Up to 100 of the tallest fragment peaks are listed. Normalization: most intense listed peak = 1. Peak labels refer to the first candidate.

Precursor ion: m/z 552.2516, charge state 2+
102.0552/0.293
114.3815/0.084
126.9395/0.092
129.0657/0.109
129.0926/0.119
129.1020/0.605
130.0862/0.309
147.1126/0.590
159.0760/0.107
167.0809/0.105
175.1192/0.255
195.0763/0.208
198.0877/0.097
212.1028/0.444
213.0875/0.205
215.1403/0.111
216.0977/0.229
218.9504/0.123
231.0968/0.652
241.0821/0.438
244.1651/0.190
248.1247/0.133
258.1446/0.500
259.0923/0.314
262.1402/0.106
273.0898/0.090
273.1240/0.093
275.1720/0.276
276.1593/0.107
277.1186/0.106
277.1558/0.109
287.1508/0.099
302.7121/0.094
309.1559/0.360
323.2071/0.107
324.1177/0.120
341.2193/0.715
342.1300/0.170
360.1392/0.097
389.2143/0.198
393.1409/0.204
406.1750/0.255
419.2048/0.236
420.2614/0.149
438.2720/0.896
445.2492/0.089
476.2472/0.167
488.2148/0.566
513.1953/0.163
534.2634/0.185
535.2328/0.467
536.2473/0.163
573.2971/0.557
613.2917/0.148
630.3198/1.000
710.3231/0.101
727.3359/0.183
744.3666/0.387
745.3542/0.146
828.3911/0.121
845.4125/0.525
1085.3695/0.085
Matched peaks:
147.1126 → y1 +K
275.1720 → y2 +Q
389.2143 → y3 +N
476.2472 → y4 +S
573.2971 → y5 +P
287.1508 → y5++
630.3198 → y6 +G
744.3666 → y7 +N
845.4125 → y8 +T
259.0923 → b2 +EE
360.1392 → b3 +T
129.1020 → y1-H2O
130.0862 → y1-NH3
258.1446 → y2-NH3
613.2917 → y6-NH3
727.3359 → y7-NH3
828.3911 → y8-NH3
241.0821 → b2-H2O
342.1300 → b3-H2O
513.1953 → b5-H2O
102.0552 → a1
231.0968 → a2
198.0877 → int. TN-H2O
216.0977 → int. TN
Best match: EETNGPSNQK (99%)
Mods: none | Molecular formula: C43H70N14O20 | Calculated mass: 1102.4891 Da | Precursor error: -0.4 ppm | Share of listed intensity explained: 51% | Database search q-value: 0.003 | Measured neutral mass: 1102.489 Da | Residues the ladder does not order: none

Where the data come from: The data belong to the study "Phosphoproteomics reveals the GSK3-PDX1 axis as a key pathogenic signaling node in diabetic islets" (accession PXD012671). Species in the dataset: Homo sapiens and Mus musculus. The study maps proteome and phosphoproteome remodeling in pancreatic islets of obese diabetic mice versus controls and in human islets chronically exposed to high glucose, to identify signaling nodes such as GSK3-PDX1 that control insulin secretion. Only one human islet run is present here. Proteins were digested with trypsin. MS instrument: Q Exactive | fragmentation: HCD.